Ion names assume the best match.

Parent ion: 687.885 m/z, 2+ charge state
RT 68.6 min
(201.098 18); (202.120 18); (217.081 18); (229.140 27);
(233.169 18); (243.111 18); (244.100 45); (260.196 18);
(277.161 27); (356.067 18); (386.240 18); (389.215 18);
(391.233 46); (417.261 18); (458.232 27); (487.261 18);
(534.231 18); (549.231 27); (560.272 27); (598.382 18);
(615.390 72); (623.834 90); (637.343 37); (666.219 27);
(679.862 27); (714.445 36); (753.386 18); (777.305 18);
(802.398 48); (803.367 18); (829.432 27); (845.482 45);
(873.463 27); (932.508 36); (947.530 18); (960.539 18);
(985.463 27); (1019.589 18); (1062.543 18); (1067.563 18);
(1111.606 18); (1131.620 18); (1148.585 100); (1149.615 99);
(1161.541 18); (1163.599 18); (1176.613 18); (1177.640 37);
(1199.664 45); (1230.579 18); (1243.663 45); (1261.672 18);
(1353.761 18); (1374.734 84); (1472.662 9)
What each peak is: y(2) at 260.20, y(5) at 615.39, y(6) at 714.45, y(7) at 845.48, y(8) at 932.51, b(9)-NH3 at 985.46, y(10) at 1148.59, y(11)-H2O at 1243.66, y(11) at 1261.67
Top hit: LLSESMVQNLIK 0.99
Modifications: none
Theoretical neutral mass: 1373.7588 Da
Explained intensity: 24%
Bond coverage: 7 of 11

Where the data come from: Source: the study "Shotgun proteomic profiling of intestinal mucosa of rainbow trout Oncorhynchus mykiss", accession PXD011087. Species of origin: Oncorhynchus mykiss. Sample conditions: material: posterior intestinal mucosa; treatment: mock exposure (sterile tryptic soya broth); time: 3 days post exposure; extract: FASP tryptic digest. Protein cleavage by trypsin. MS/MS acquired on TripleTOF 5600.